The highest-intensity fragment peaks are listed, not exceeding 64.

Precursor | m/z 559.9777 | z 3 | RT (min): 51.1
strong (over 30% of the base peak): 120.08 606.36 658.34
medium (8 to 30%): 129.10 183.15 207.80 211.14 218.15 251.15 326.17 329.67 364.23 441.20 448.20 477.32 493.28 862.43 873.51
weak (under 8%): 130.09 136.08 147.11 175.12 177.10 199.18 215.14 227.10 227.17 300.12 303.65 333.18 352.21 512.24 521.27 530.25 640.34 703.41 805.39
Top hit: LHLIEPLGFPLDDAK
Assignment confidence: 99%
Bond coverage: 12 of 14; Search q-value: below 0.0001; From protein: tRNA (cytidine(34)-2'-O)-methyltransferase (trmL, A0A102L7X1); Precursor neutral mass: 1676.911 Da; Stretches of unproven order: L1-H2, P10-L11
Assigned peaks: 147.11 y_1, 218.15 y_2, 333.18 y_3, 448.20 y_4, 658.34 y_6, 329.67 y_6^2, 862.43 y_8, 251.15 b_2, 364.23 b_3, 477.32 b_4, 606.36 b_5, 703.41 b_6, 352.21 b_6^2, 873.51 b_8, 129.10 y_1-H2O, 130.09 y_1-NH3, 183.15 int(PL-CO), 199.18 int(LI-CO), 211.14 int(PL), 227.10 int(EP), 227.17 int(LI), 326.17 int(PLD), 441.20 int(PLDD), 493.28 int(HLIE), 120.08 Imm-F

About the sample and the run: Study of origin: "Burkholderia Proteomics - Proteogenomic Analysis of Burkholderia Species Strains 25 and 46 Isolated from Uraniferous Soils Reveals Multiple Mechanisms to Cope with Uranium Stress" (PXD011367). Organism of origin: Burkholderia sp. H5.7(2011). Sample conditions: strain: SRS-46; genome: SAMN08567954; material: cells; treatment: untreated (no uranium); dose: 0 µM uranium; time: 1 day; medium: 4 M medium with 0.04% yeast extract. The digest was prepared with trypsin. The instrument in this experiment was Q Exactive.